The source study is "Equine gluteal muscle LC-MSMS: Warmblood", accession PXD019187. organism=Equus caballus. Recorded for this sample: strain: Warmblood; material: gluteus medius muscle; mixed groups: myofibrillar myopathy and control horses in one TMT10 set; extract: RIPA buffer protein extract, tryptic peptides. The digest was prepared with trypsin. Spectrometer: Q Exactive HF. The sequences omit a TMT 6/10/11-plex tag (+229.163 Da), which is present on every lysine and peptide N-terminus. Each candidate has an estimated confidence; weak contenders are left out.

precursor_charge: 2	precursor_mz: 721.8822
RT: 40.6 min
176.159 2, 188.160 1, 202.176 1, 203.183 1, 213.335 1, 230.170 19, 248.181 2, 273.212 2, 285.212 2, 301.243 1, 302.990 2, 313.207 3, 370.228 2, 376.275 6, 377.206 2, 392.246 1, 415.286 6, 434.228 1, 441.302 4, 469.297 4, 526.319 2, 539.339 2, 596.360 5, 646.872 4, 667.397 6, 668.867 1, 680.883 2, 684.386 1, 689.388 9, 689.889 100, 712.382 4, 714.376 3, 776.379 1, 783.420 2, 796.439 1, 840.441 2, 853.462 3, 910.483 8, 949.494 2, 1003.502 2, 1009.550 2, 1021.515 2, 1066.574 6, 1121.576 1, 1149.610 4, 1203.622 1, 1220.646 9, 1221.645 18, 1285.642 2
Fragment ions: 689.889 [prec-CH4SO++]; 230.170 [whole tag]; 910.483 [y7]; 1066.574 [y9]; 376.275 [y1]; 667.397 [y4]; 596.360 [y3]; 712.382 [b6-CH4SO]; 469.297 [b3-CH4SO]; 853.462 [y6]; 370.228 [b2-CH4SO]; 539.339 [y2]; 840.441 [b8-CH4SO]; 526.319 [b4-CH4SO]; 1003.502 [b9-CH4SO]; 1009.550 [y8]; 783.420 [b7-CH4SO]; 377.206 [b1]; 796.439 [y5]; 434.228 [b2]; 776.379 [b6]
Top candidate: M[Oxidation]GVGGEAGYK [99%]
Calculated monoisotopic mass: 1441.7641 Da; Matched intensity: 67%; Backbone bonds with an ion: 9 of 9; Species: Equus caballus; Order taken from the database: none